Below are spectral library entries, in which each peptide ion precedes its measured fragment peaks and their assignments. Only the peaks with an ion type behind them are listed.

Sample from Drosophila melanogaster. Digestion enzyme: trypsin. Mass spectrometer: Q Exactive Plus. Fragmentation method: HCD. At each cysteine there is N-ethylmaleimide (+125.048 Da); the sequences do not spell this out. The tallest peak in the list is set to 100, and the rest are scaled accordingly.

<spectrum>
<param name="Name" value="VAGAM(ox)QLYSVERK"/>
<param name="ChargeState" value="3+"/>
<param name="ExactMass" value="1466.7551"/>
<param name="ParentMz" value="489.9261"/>
<mz>102.055 129.102 130.087 136.076 143.118 147.113 171.113 276.102 303.215 347.139 531.328 553.305 585.304 617.333 618.358 620.823 649.333 652.851 684.851 781.421 894.510 1022.561</mz>
<RelativeIntensity>26 88 28 97 100 48 60 24 22 16 13 15 28 59 68 18 85 36 87 96 31 24</RelativeIntensity>
<ion>"imm E" "y1-H2O" "y1-NH3" "imm Y" "a2" "y1" "b2" "int GAM(ox)" "y2" "int AM(ox)Q" "y4" "y9-CH4SO²⁺" "y9²⁺" "y11-CH4SO²⁺" "y5" "y10²⁺" "y11²⁺" "y12-CH4SO²⁺" "y12²⁺" "y6" "y7" "y8"</ion>
</spectrum>
Conf.: 99%

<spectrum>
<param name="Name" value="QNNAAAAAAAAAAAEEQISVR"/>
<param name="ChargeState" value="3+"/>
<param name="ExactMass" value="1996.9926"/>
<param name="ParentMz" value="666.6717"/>
<mz>143.082 175.119 201.087 214.119 274.187 285.156 340.125 361.220 411.163 474.304 553.237 602.362 624.275 641.301 695.310 712.339 731.406 766.349 777.396 783.374 854.414 860.448 931.484 1002.522 1073.559 1144.594 1215.634</mz>
<RelativeIntensity>14 42 9 14 20 8 7 46 10 19 8 30 10 18 14 23 41 12 10 15 10 79 100 77 44 19 9</RelativeIntensity>
<ion>"int AA" "y1" "int AE" "int AAA" "y2" "int AAAA" "b3-NH3" "y3" "b4-NH3" "y4" "b6-NH3" "y5" "b7-NH3" "b7" "b8-NH3" "b8" "y6" "b9-NH3" "y17-NH3²⁺" "b9" "b10" "y7" "y8" "y9" "y10" "y11" "y12"</ion>
</spectrum>
Conf.: 99%